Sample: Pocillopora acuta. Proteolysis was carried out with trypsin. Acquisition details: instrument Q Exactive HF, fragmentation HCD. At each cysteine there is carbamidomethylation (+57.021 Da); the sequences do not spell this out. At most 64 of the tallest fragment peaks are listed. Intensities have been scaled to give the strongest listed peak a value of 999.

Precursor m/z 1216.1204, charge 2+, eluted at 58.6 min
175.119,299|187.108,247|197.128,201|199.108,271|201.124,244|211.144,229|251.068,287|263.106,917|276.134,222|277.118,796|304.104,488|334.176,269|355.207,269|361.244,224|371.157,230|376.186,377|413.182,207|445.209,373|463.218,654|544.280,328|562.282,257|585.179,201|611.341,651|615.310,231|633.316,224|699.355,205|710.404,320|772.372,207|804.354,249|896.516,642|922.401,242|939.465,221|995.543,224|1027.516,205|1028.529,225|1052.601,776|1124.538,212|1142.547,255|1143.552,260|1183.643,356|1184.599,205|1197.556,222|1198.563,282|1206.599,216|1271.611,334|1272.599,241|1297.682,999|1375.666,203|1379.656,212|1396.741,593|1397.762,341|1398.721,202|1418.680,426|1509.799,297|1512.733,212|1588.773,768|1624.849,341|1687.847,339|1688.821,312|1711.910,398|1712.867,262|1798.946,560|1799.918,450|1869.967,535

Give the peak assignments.
187.108  b_2
277.118  int FE
334.176  b_3
361.244  y_3
376.186  int VFE
445.209  b_4-H2O
463.218  b_4
544.280  b_5-H2O
562.282  b_5
611.341  y_5
615.310  b_6-H2O
633.316  b_6
710.404  y_6
896.516  y_8
922.401  b_9
1052.601  y_10
1183.643  y_11
1297.682  y_12
1379.656  b_13
1396.741  y_13
1418.680  b_14-H2O
1624.849  y_15
1711.910  y_16
1798.946  y_17
1869.967  y_18

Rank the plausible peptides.
SVFEVASSDLVNMGVSVVSYTIK, almost certain, 99%

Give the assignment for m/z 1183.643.
At m/z 1183.643 the ion is y_11, which denotes the last 11 residues (MGVSVVSYTIK), charge 1+.